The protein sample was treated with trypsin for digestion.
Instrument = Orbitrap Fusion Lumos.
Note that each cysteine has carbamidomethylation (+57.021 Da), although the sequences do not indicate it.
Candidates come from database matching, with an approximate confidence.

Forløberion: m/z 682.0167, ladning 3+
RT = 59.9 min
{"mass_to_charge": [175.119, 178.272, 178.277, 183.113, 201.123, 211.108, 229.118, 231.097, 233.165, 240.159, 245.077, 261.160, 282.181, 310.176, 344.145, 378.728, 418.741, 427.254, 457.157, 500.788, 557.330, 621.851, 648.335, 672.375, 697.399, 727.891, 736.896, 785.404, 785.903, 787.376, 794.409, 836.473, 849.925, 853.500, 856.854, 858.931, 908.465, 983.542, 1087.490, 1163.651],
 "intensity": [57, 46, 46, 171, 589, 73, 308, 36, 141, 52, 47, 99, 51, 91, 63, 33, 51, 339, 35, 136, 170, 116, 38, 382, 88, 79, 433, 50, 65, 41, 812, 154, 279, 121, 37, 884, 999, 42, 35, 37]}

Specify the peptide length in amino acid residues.
Number of residues: 17.

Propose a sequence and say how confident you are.
EVVEDETELFPPNLTRR
Posterior probability: 0.99
Other contenders: none found

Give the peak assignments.
175.119 = y(1); 201.123 = a(2); 211.108 = b(2)-H2O; 229.118 = b(2); 231.097 = int. ET; 233.165 = int. LF-CO; 245.077 = int. ED; 261.160 = int. LF; 310.176 = b(3)-H2O; 344.145 = int. VED; 378.728 = y(6)^2+; 418.741 = y(7)-NH3^2+; 427.254 = y(7)^2+; 500.788 = y(8)^2+; 557.330 = y(9)^2+; 621.851 = y(10)^2+; 672.375 = y(11)^2+; 727.891 = y(12)-H2O^2+; 736.896 = y(12)^2+; 785.404 = y(13)-H2O^2+; 785.903 = y(13)-NH3^2+; 794.409 = y(13)^2+; 836.473 = y(7)-NH3; 849.925 = y(14)-H2O^2+; 853.500 = y(7); 858.931 = y(14)^2+; 908.465 = y(15)^2+; 983.542 = y(8)-NH3

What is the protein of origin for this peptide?
DNA replication licensing factor MCM7 (MCM7, P38132), residues 183 to 199.

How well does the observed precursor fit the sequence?
Error +0.5 ppm vs. calculated m/z 682.0164.

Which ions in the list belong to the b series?
b2.

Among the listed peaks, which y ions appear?
y1, y6, y7, y8, y9, y10, y11, y12, y13, y14 and y15.